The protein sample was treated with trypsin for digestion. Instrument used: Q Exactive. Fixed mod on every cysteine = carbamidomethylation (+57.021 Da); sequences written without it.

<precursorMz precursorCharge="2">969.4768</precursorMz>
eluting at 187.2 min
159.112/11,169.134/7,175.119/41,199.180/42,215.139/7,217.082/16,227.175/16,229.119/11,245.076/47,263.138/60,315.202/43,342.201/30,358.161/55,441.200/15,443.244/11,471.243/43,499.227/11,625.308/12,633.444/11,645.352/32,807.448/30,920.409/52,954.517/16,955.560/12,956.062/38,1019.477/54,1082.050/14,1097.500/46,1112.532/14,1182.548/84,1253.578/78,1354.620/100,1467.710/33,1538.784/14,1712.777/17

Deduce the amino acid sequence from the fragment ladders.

The precursor appears at m/z 969.4768 with charge 2+; its neutral mass is 1936.939 Da.

y series | from C-terminus | start H2O + H+ (19.018):
y1 175.119: +156.101 = R
y(n) 645.352: +470.233 = a gap that this step does not resolve
y(n) 920.409: +275.057 = tentatively C(+57.02) + D, order unknown
y(n) 1019.477: +99.068 = V
y(n) 1182.548: +163.071 = Y
y(n) 1253.578: +71.030 = A
y(n) 1354.620: +101.042 = T
y(n) 1467.710: +113.090 = L/I
How far from the last y ion to MH+? 470.24 = a gap that this step does not resolve

b series | from N-terminus | start H+ (1.007):
b2 227.175: +226.168 = maybe L/I + L/I
b3 342.201: +115.026 = D
b4 471.243: +129.042 = E

What the steps support is {226.168}DELTAYV{275.057}{470.233}R; they leave the rest open. Mass does not tell L from I, so L stands for either.

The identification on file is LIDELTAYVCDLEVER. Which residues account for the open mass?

226.168: LI, 226.168 by calculation
275.057: C(cam)D, 275.058 by calculation
470.233: LEVE, 470.238 by calculation
Whole peptide: calculated 1936.945 Da, measured 1936.939.

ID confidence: high, 99%
Peak assignments: 1354.620 (y11); 1182.548 (y9); 1253.578 (y10); 263.138 (internal YV); 358.161 (internal IDE); 1019.477 (y8); 920.409 (y7); 245.076 (internal DE); 471.243 (b4); 199.180 (a2); 175.119 (y1); 1467.710 (y12); 645.352 (y5); 342.201 (b3); 217.082 (internal DE-28); 227.175 (b2); 229.119 (internal ID); 215.139 (internal LT)